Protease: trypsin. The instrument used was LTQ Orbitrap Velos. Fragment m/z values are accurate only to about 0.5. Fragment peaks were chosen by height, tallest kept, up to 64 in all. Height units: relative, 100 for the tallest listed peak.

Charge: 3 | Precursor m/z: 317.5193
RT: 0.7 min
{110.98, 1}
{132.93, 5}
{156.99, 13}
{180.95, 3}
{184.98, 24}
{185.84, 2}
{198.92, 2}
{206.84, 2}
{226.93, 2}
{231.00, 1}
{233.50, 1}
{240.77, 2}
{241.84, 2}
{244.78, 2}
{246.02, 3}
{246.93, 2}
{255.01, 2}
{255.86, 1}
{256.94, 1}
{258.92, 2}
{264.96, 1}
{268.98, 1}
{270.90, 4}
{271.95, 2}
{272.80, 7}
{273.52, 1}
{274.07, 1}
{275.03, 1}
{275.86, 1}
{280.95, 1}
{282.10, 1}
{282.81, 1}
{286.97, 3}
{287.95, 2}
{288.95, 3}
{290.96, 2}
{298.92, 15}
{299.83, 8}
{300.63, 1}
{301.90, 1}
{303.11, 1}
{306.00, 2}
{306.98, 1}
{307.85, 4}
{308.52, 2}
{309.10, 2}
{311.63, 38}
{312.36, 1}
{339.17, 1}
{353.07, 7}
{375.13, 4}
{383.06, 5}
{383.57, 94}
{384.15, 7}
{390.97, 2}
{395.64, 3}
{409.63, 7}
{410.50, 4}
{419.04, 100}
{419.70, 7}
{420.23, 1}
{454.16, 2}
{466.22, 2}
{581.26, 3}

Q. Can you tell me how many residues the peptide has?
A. 9 amino acid residues.

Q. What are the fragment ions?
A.
mz,ion
132.93,y(1) +N
246.02,y(2) +I
383.06,y(3) +H
581.26,y(5) +PT
383.57,y(7)^2+ +GK
419.04,y(8)^2+ +A
184.98,b(2) +LA
409.63,b(8)^2+
156.99,a(2)
311.63,precursor-H2O^3+

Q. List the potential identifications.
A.
1. LAGKPTHIN	99%

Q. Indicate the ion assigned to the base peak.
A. The peak at m/z 419.04 is assigned to y(8)^2+, which represents the last 8 residues (AGKPTHIN), charge 2+.

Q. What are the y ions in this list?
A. y1, y2, y3, y5, y7 and y8.

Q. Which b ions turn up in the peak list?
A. b2 and b8.

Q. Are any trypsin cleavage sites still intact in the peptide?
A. The peptide contains none.